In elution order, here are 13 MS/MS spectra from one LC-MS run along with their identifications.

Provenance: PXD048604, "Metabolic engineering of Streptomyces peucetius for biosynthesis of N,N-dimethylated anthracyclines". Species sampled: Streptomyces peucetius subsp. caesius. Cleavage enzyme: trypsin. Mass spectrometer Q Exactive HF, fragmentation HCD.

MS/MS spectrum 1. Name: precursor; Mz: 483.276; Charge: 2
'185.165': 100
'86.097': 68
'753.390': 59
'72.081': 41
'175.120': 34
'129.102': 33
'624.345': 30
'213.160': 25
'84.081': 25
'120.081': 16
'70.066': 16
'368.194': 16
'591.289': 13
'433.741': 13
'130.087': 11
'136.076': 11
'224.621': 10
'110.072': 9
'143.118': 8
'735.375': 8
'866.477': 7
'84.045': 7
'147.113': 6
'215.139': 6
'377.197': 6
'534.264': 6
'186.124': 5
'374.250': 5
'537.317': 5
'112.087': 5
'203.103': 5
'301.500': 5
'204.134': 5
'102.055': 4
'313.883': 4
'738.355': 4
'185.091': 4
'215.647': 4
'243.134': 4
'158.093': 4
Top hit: VIESYAKR (near certain, 99%)
Formula: C43H72N12O13
Bond coverage: 6 of 7
Precursor neutral mass: 964.537 Da
Peaks accounted for:
72.081	V immonium
84.045	E-H2O immonium
84.081	K-NH3 immonium
86.097	L/I immonium
102.055	E immonium
112.087	R-NH3 immonium
136.076	Y immonium
158.093	y_1-NH3
175.120	y_1
185.165	a_2
213.160	b_2
215.139	internal-IE-CO
243.134	internal-IE
368.194	y_6-H2O²⁺
374.250	y_3
377.197	y_6²⁺
433.741	y_7²⁺
537.317	y_4
624.345	y_5
735.375	y_6-H2O
753.390	y_6
866.477	y_7

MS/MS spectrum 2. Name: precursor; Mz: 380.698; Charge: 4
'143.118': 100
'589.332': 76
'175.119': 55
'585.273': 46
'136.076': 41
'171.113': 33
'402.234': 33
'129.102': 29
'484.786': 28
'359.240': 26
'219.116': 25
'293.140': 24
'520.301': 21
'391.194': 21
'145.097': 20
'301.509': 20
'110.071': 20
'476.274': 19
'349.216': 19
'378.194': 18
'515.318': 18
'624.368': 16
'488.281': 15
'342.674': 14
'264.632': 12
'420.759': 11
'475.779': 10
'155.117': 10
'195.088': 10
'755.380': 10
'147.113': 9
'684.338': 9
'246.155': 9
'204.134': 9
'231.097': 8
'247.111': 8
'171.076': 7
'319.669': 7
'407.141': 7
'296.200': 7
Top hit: LKC(+57.02)TYVAVGHSER (near certain, 99%)
Formula: C65H106N20O20S
Bond coverage: 6 of 12
Precursor neutral mass: 1518.763 Da
Peaks accounted for:
110.071	H immonium
136.076	Y immonium
175.119	y_1
264.632	y_4²⁺
293.140	y_5²⁺
342.674	y_6²⁺
378.194	y_7²⁺
391.194	y_3
585.273	y_5
684.338	y_6
755.380	y_7

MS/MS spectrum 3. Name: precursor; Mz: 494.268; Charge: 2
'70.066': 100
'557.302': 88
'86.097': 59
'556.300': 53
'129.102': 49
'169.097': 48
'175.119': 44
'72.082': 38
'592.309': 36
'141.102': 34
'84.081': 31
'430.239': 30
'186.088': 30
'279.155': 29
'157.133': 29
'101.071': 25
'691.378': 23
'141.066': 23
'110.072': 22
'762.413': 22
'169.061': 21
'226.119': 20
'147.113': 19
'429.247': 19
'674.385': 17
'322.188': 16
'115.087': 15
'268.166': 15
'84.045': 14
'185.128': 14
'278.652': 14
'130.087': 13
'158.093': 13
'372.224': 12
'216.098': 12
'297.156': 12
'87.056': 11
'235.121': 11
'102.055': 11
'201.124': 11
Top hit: GAPAVYGPQK (near certain, 99%)
Formula: C45H70N12O13
Bond coverage: 7 of 9
Precursor neutral mass: 986.521 Da
Peaks accounted for:
70.066	P immonium
72.082	V immonium
84.045	Q-NH3 immonium
84.081	K-NH3 immonium
101.071	a_2
129.102	y_1-H2O
130.087	y_1-NH3
147.113	y_1
226.119	b_3
268.166	internal-PAV
297.156	b_4
372.224	y_3
429.247	y_4
430.239	y_8²⁺
592.309	y_5
691.378	y_6
762.413	y_7

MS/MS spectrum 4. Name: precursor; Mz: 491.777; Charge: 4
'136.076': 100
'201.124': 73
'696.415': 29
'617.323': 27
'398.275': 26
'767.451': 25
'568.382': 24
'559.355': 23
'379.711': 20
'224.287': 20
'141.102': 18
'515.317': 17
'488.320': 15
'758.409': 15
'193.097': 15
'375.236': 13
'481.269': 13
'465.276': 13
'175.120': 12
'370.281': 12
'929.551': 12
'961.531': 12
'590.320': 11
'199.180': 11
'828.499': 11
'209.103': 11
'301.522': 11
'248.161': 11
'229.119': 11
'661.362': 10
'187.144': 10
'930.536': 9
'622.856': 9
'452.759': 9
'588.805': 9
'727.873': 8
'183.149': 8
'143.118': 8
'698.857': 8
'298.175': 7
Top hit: KVAVIGYGSQGHAHALSLR (near certain, 99%)
Formula: C87H142N28O24
Bond coverage: 11 of 18
Precursor neutral mass: 1963.079 Da
Peaks accounted for:
136.076	Y immonium
141.102	b_3-H2O²⁺
175.120	y_1
201.124	internal-LS
209.103	internal-HA
370.281	a_4
375.236	y_3
398.275	b_4
452.759	y_8²⁺
481.269	y_9²⁺
488.320	y_4
559.355	y_5
568.382	b_6
590.320	b_12-H2O²⁺
617.323	y_12²⁺
696.415	y_6
698.857	y_13²⁺
767.451	y_7
961.531	y_9

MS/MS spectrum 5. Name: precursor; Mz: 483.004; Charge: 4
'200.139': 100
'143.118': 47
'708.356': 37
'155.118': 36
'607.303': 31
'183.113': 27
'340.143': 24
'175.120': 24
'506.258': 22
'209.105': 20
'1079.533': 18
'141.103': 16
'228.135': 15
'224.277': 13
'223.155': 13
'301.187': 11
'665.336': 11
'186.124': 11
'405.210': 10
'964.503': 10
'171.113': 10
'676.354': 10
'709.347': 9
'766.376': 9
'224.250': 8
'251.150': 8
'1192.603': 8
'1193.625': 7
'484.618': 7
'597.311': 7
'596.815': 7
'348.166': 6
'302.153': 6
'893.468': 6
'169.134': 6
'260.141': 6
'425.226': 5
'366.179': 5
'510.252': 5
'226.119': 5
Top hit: NIGIMAHIDAGKTTTTER (near certain, 99%)
Formula: C80H137N25O28S
Bond coverage: 12 of 17
Precursor neutral mass: 1927.987 Da
Peaks accounted for:
143.118	internal-IG-CO
171.113	internal-IG
175.120	y_1
186.124	internal-GK
200.139	a_2
209.105	internal-AH
223.155	internal-HI-CO
228.135	b_2
251.150	internal-HI
302.153	internal-GIM
340.143	internal-MAH
366.179	internal-HID
405.210	y_3
506.258	y_4
510.252	b_10-NH3²⁺
596.815	y_11²⁺
597.311	y_11²⁺ M+1
607.303	y_5
665.336	y_12²⁺
708.356	y_6
766.376	y_14²⁺
893.468	y_8
964.503	y_9
1079.533	y_10
1192.603	y_11

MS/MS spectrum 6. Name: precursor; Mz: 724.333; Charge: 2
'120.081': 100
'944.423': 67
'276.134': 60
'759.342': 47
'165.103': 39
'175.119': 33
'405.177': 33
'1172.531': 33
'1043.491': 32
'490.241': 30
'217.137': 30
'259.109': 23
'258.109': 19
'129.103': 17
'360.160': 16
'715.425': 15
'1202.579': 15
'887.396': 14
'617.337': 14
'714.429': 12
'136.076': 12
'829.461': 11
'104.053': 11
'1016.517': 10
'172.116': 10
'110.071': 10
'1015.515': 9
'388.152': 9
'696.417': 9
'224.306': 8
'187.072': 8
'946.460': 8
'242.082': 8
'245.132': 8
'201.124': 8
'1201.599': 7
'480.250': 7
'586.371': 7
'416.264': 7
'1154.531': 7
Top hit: FQEVGGAPGDWER (near certain, 99%)
Formula: C64H90N18O21
Bond coverage: 7 of 12
Precursor neutral mass: 1446.651 Da
Peaks accounted for:
120.081	F immonium
175.119	y_1
258.109	internal-QE
259.109	b_2-NH3
276.134	b_2
388.152	b_3-NH3
405.177	b_3
490.241	y_3
759.342	y_6
887.396	y_8
944.423	y_9
1043.491	y_10
1154.531	y_11-H2O
1172.531	y_11

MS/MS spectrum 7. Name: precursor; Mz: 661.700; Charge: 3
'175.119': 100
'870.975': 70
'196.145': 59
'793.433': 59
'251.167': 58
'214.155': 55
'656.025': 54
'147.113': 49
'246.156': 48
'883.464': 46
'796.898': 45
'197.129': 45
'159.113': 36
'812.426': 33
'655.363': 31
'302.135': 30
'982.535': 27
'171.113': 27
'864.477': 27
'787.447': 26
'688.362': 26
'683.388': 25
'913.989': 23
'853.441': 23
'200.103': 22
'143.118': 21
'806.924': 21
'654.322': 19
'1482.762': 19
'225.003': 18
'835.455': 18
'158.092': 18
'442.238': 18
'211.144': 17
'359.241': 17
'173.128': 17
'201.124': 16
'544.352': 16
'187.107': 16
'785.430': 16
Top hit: RLIGQDEAVQAVSDAVRR (very likely, 90%)
Formula: C82H143N29O28
Bond coverage: 7 of 17
Precursor neutral mass: 1982.078 Da
Peaks accounted for:
158.092	y_1-NH3
175.119	y_1
251.167	y_4²⁺
302.135	internal-VSD
442.238	b_8²⁺
656.025	precursor-NH3³⁺
683.388	b_6
785.430	y_7-NH3
812.426	b_7
883.464	b_8
913.989	y_17²⁺
982.535	b_9
1482.762	b_14

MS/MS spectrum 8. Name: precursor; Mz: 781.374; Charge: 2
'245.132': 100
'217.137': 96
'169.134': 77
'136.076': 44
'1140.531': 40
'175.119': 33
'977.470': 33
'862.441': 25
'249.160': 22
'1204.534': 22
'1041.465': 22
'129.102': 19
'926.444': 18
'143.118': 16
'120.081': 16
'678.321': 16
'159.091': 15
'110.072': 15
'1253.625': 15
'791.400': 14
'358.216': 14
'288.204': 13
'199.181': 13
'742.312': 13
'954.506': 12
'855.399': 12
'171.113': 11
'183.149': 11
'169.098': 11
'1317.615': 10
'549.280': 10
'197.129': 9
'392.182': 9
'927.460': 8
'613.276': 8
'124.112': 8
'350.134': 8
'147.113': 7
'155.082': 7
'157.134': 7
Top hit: LMIYDALEM(+15.99)QYR (near certain, 99%)
Formula: C69H108N16O21S2
Bond coverage: 8 of 11
Precursor neutral mass: 1560.733 Da
Peaks accounted for:
136.076	Y immonium
175.119	y_1
217.137	a_2
245.132	b_2
350.134	internal-YDA
358.216	b_3
392.182	internal-IYD
549.280	y_4-CH4SO
613.276	y_4
678.321	y_5-CH4SO
742.312	y_5
791.400	y_6-CH4SO
855.399	y_6
862.441	y_7-CH4SO
926.444	y_7
977.470	y_8-CH4SO
1041.465	y_8
1140.531	y_9-CH4SO
1204.534	y_9
1317.615	y_10

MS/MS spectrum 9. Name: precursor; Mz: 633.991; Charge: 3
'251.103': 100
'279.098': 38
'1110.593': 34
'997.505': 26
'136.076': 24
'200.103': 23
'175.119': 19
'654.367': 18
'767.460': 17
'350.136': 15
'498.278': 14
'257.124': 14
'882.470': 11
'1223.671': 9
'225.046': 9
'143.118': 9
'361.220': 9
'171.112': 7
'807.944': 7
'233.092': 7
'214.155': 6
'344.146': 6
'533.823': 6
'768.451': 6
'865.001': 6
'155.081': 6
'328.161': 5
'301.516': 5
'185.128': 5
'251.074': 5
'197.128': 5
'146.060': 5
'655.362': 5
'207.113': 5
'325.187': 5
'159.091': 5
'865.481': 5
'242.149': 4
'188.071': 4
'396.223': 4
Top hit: DYAAGAQILDDLGVHSVR (near certain, 99%)
Formula: C82H130N24O28
Bond coverage: 11 of 17
Precursor neutral mass: 1898.951 Da
Peaks accounted for:
136.076	Y immonium
143.118	internal-LG-CO
171.112	internal-LG
175.119	y_1
200.103	internal-AQ
214.155	internal-QI-CO
242.149	internal-QI
251.103	a_2
257.124	internal-GAQ
279.098	b_2
328.161	internal-AGAQ
344.146	internal-LDD
350.136	b_3
361.220	y_3
498.278	y_4
654.367	y_6
767.460	y_7
882.470	y_8
997.505	y_9
1110.593	y_10
1223.671	y_11

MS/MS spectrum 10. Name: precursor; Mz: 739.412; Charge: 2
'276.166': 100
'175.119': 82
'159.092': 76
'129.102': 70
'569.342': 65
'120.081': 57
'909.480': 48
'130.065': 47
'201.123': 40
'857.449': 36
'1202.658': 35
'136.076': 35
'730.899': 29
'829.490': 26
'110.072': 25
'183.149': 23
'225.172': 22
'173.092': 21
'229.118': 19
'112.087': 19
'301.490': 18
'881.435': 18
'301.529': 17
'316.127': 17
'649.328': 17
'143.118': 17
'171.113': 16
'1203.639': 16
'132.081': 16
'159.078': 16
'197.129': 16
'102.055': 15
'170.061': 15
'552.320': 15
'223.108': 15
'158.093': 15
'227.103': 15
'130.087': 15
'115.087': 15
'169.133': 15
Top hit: RLALDFLPFETR (very likely, 90%)
Formula: C69H108N18O18
Bond coverage: 4 of 11
Precursor neutral mass: 1476.809 Da
Peaks accounted for:
102.055	E immonium
112.087	R-NH3 immonium
120.081	F immonium
158.093	y_1-NH3
175.119	y_1
201.123	internal-LD-CO
229.118	internal-LD
276.166	y_2
552.320	b_5-NH3
569.342	b_5
649.328	y_5
730.899	precursor-NH3²⁺
829.490	b_7
909.480	y_7
1202.658	b_10

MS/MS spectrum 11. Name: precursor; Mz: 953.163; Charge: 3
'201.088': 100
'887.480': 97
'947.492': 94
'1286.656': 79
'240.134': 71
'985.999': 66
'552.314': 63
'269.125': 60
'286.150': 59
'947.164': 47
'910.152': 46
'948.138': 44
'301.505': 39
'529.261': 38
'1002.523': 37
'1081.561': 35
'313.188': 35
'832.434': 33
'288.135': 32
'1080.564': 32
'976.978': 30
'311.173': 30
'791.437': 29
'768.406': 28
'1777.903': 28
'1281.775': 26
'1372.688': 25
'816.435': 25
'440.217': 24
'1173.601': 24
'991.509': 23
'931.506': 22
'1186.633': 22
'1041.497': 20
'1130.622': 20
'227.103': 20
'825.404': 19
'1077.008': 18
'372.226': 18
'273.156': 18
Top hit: ERPELAEAAVEEVLRYDAPAQMITR (very likely, 90%)
Formula: C123H201N35O41S
Bond coverage: 7 of 24
Precursor neutral mass: 2856.467 Da
Peaks accounted for:
201.088	internal-AE
227.103	internal-PE
240.134	internal-APA
269.125	b_2-NH3
286.150	b_2
372.226	y_3-NH3
440.217	b_8-NH3²⁺
816.435	y_7
825.404	b_7
887.480	y_8
947.164	precursor-H2O³⁺
947.492	precursor-NH3³⁺
976.978	b_17-H2O²⁺
985.999	b_17²⁺
1002.523	y_9
1081.561	y_19²⁺
1173.601	y_21²⁺
1286.656	y_23²⁺

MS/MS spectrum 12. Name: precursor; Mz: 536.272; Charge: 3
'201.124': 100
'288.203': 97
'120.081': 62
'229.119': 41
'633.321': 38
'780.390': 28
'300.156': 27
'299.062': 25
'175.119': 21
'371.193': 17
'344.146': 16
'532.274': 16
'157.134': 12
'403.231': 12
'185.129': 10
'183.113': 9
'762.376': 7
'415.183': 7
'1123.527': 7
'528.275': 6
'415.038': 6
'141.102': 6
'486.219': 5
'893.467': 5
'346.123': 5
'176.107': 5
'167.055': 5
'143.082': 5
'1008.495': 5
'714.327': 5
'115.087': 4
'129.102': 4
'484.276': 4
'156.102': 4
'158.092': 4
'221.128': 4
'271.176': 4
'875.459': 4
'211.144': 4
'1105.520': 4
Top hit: DLAALDDLFTEDIR (near certain, 99%)
Formula: C70H111N17O26
Bond coverage: 12 of 13
Precursor neutral mass: 1605.794 Da
Peaks accounted for:
115.087	internal-AA-CO
120.081	F immonium
143.082	internal-AA
157.134	internal-LA-CO
158.092	y_1-NH3
175.119	y_1
185.129	internal-LA
201.124	a_2
229.119	b_2
271.176	y_2-NH3
288.203	y_2
300.156	b_3
344.146	internal-LDD
346.123	internal-TED
371.193	b_4
403.231	y_3
415.183	internal-ALDD
484.276	b_5
532.274	y_4
633.321	y_5
714.327	b_7
762.376	y_6-H2O
780.390	y_6
875.459	y_7-H2O
893.467	y_7
1008.495	y_8
1105.520	y_9-H2O
1123.527	y_9

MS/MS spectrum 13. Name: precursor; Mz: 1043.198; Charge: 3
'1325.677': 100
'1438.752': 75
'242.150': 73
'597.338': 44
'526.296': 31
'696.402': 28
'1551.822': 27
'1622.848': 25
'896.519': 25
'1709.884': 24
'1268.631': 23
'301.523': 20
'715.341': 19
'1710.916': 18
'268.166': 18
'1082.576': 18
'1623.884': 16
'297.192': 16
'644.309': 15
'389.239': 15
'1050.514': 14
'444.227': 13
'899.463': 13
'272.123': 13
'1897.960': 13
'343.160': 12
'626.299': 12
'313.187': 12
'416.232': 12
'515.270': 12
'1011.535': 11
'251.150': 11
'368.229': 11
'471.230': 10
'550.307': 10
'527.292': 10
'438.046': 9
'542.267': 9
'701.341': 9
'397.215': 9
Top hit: GLAMAEAAAITETGMSAILGGEADTVVAHLEK (near certain, 98%)
Formula: C133H223N35O47S2
Bond coverage: 19 of 31
Precursor neutral mass: 3126.572 Da
Peaks accounted for:
242.150	b_3
251.150	internal-HL
272.123	internal-AEA
343.160	internal-AEAA
389.239	y_3
416.232	a_5
444.227	b_5
526.296	y_4
597.338	y_5
626.299	b_7-H2O
644.309	b_7
696.402	y_6
715.341	b_8
896.519	y_8
899.463	b_10
1011.535	y_9
1082.576	y_10
1268.631	y_12
1325.677	y_13
1438.752	y_14
1551.822	y_15
1622.848	y_16
1709.884	y_17
1897.960	y_19